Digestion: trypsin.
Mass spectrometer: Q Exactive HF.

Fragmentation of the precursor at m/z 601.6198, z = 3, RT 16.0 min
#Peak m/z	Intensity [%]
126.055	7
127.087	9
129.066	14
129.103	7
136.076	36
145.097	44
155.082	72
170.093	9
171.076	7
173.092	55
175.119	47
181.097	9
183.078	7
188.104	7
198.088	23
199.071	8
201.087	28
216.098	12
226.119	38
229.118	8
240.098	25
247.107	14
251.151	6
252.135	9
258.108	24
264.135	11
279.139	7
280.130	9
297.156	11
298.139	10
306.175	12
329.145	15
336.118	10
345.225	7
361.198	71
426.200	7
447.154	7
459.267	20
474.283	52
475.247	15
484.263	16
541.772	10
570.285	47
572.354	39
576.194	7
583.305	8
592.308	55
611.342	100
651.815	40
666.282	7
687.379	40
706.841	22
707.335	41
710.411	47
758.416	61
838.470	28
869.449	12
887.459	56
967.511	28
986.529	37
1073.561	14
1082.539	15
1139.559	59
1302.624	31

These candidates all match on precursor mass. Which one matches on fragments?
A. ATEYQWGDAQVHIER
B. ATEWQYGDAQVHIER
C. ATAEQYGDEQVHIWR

ATAEQYGDEQVHIWR, choice C.

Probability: 99%
Annotation:
mz,ion
136.076,imm. Y
145.097,a_2
155.082,b_2-18
173.092,b_2
175.119,y_1
183.078,internal AE-18
201.087,internal AE
226.119,b_3-18
240.098,internal EQ-18
251.151,internal HI
258.108,internal EQ
306.175,y_4(2+)
329.145,internal AEQ
336.118,internal YGD
361.198,y_2
474.283,y_3
484.263,y_7(2+)
541.772,y_8(2+)
570.285,y_9(2+)
611.342,y_4
651.815,y_10(2+)
706.841,y_11-18(2+)
707.335,y_11-17(2+)
710.411,y_5
838.470,y_6
967.511,y_7
1082.539,y_8
1139.559,y_9
1302.624,y_10